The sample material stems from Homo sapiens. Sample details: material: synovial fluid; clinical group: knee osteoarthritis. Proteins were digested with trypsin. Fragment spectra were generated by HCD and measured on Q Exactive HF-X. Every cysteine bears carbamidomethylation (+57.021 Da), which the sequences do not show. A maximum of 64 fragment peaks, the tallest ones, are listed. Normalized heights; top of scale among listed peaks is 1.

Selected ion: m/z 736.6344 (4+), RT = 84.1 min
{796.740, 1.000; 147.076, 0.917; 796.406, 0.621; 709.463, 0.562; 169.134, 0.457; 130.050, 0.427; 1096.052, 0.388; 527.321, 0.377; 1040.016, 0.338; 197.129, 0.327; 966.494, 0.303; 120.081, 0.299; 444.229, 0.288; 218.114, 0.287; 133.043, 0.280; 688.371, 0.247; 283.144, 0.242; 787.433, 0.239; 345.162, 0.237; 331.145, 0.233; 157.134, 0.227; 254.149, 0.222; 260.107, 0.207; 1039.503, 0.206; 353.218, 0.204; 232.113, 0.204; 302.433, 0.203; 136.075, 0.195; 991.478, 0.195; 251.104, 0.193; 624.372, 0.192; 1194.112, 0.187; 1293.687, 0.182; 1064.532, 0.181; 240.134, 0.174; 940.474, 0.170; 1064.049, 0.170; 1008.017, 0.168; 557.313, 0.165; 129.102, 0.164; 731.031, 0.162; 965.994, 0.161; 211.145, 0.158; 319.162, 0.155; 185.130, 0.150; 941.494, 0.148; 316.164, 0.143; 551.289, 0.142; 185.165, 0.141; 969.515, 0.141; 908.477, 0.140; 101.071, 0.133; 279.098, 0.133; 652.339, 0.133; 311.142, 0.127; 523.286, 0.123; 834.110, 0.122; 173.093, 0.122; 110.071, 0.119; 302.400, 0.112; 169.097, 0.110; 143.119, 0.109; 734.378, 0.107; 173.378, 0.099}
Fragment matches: [(940.474, "y8"), (1293.687, "y11"), (908.477, "y16++"), (965.994, "y17++"), (1039.503, "y18++"), (1096.052, "y19++"), (731.031, "y19+++"), (1194.112, "y21++"), (796.406, "y21+++"), (834.110, "y22+++"), (185.130, "b2"), (345.162, "b3"), (444.229, "b4"), (557.313, "b5"), (129.102, "y1-H2O"), (1064.049, "y19-CH4SO++"), (157.134, "a2"), (331.145, "internal-ACV"), (101.071, "imm(Q)"), (110.071, "imm(H)"), (120.081, "imm(F)"), (133.043, "imm(C(cam))"), (136.075, "imm(Y)"), (796.740, "y21+++ isotope"), (966.494, "y17++ isotope")]
Best candidate: IACVLPVLM(+15.99)DGIQSHPQKPFYTVGEK
Match confidence: 90%
Alternative assignments: none
PTMs: oxidation on M9 | Elemental formula: C133H211N33O38S2 | Monoisotopic mass: 2942.5034 Da | Matched intensity: 42% | Backbone bonds with an ion: 10 of 25 | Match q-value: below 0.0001 | Precursor neutral mass: 2942.508 Da | Residues whose order the peaks leave open: I1-A2, P6-V7, G11-H15, P16-K18, P19-K26